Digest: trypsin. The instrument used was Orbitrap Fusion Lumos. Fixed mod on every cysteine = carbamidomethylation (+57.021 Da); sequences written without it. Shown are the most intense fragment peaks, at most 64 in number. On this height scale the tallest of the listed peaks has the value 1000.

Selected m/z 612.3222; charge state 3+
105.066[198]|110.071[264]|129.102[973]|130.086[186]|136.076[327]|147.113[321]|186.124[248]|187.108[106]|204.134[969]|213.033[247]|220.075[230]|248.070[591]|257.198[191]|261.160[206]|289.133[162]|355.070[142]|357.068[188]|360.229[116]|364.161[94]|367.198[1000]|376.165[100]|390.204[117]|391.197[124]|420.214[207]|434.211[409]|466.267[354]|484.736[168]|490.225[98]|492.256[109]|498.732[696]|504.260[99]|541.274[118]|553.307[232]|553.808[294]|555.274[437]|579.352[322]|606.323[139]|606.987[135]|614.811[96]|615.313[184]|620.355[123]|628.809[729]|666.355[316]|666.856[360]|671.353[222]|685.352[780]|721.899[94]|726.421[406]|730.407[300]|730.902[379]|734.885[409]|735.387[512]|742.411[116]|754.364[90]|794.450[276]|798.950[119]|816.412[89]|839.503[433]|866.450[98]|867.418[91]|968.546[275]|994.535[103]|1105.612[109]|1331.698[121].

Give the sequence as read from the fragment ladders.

Converting the precursor at m/z 612.3222 (3+) to neutral mass gives 1833.945 Da.

The y ions, taken from the C-terminus, build up from water plus a proton (19.018):
y1 147.113: +128.095 = K
y2 204.134: +57.021 = G
y3 367.198: +163.064 = Y
y4 466.267: +99.069 = V
y5 579.352: +113.085 = L/I
y6 726.421: +147.069 = F
y7 839.503: +113.082 = L/I
y8 968.546: +129.043 = E
y9 1105.612: +137.066 = H
y11 1331.698: +226.086 = a gap, perhaps E + P
Remainder from the last y ion to MH+: 503.25 = a stretch that the mass alone does not identify

b series, N-terminal residue first, counted from a proton (1.007):
b2 248.070: +247.063 = a gap, perhaps C(+57.02) + S
b3 376.165: +128.095 = K
b4 504.260: +128.095 = K
b? 867.418: +363.158 = a stretch that the mass alone does not identify

Result: <247.063>KK<226.086>HELFLVYGK, incomplete where a mass is shown. Mass does not tell L from I, so L stands for either.

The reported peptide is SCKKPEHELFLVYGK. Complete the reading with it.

247.063 Da is SC(cam), whose residues add up to 247.063.
226.086 Da is PE, whose residues add up to 226.095.
Calculated mass 1833.945 Da; observed 1833.945 Da.

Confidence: confident, 99%
What each peak is: 110.071 is imm H | 129.102 is y1-H2O | 130.086 is y1-NH3 | 136.076 is imm Y | 147.113 is y1 | 186.124 is y2-H2O | 187.108 is y2-NH3 | 204.134 is y2 | 220.075 is a2 | 248.070 is b2 | 257.198 is internal-KK | 261.160 is internal-LF | 289.133 is internal-CK | 360.229 is internal-FLV | 364.161 is internal-PEH | 367.198 is y3 | 376.165 is b3 | 390.204 is internal-ELF | 434.211 is b7++ | 466.267 is y4 | 492.256 is internal-KPEH | 498.732 is b8++ | 504.260 is b4 | 553.307 is y9++ | 553.808 is y9++ 13C | 555.274 is b9++ | 579.352 is y5 | 606.323 is parent-H2O+++ | 628.809 is b10++ | 666.355 is y11++ | 666.856 is y11++ 13C | 685.352 is b11++ | 726.421 is y6 | 730.407 is y12++ | 734.885 is b12++ | 735.387 is b12++ 13C | 794.450 is y13++ | 816.412 is b13++ | 839.503 is y7 | 867.418 is b7 | 968.546 is y8 | 1105.612 is y9 | 1331.698 is y11